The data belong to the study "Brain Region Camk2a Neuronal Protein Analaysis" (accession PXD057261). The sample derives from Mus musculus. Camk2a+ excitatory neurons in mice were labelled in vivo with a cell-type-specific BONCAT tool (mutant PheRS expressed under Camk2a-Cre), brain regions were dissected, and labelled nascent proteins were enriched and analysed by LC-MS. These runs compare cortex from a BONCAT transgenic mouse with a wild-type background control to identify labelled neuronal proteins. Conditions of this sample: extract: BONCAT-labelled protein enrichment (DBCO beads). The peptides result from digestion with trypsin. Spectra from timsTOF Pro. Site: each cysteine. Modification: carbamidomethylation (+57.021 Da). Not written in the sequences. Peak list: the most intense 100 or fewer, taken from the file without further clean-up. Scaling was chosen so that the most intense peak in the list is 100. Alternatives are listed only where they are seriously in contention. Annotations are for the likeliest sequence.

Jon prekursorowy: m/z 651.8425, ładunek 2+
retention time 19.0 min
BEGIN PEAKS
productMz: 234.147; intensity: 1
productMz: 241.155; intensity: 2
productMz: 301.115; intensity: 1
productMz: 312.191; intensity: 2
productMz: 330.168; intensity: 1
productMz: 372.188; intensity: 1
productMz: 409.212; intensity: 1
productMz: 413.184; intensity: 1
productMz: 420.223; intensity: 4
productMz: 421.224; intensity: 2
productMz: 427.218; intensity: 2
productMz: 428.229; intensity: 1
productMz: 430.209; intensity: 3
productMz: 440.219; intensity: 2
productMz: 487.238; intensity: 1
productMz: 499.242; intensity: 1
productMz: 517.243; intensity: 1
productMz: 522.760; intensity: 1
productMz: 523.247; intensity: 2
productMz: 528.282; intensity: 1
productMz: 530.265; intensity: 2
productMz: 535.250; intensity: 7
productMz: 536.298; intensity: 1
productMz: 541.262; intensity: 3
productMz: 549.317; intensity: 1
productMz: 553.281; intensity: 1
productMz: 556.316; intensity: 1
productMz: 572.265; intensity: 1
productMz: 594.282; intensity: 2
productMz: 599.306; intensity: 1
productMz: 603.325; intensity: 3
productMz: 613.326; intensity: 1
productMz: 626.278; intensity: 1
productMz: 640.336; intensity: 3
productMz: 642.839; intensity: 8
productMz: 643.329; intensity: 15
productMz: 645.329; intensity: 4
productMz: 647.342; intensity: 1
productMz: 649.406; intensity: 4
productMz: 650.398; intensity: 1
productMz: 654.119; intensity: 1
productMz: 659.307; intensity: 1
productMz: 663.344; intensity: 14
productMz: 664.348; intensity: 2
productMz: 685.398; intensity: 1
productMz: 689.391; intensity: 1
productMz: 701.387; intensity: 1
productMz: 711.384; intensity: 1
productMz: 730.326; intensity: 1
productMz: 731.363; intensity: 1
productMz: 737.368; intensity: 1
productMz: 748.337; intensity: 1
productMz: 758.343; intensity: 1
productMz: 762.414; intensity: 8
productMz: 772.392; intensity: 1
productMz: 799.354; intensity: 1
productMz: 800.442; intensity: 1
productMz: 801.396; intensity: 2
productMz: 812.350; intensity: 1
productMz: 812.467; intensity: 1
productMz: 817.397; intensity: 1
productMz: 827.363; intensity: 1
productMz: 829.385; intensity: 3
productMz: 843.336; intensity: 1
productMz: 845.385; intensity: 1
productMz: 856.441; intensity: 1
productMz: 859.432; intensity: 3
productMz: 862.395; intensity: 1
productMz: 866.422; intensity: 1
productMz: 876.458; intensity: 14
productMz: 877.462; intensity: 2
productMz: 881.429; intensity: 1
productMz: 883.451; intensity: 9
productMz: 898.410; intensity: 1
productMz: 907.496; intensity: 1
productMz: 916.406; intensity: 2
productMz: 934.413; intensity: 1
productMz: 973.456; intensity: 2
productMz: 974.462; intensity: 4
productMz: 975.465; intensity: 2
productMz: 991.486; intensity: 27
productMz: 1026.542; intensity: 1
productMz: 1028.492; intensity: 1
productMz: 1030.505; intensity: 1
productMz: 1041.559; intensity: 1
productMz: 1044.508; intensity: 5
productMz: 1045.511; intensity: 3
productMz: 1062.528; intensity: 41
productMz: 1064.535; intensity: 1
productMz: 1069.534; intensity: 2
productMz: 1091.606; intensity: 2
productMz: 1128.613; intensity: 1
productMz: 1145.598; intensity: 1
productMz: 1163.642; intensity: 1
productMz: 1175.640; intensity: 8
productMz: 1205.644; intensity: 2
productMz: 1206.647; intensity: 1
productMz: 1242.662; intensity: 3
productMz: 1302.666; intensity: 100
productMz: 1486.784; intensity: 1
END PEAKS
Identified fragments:
234.147 y2
241.155 b2
301.115 internal ADN
312.191 b3
409.212 b4-H2O
420.223 y3
421.224 y3 isotope
427.218 b4
430.209 internal KDW
487.238 y8-H2O 2+
517.243 y4-H2O
522.760 y9-H2O 2+
523.247 b5-H2O
535.250 y4
541.262 b5
640.336 b6
642.839 precursor-H2O 2+
643.329 precursor-NH3 2+
645.329 y5-H2O
663.344 y5
664.348 y5 isotope
762.414 y6
859.432 y7-NH3
866.422 b8-NH3
876.458 y7
877.462 y7 isotope
883.451 b8
974.462 y8-NH3
975.465 y8-NH3 isotope
991.486 y8
1044.508 y9-H2O
1045.511 y9-H2O isotope
1062.528 y9
1069.534 b9
1302.666 precursor
Ranked matches: {"[Formyl]-VIADNVKDWSK": 0.80, "other": 0.20}
Precursor neutral mass: 1301.670 Da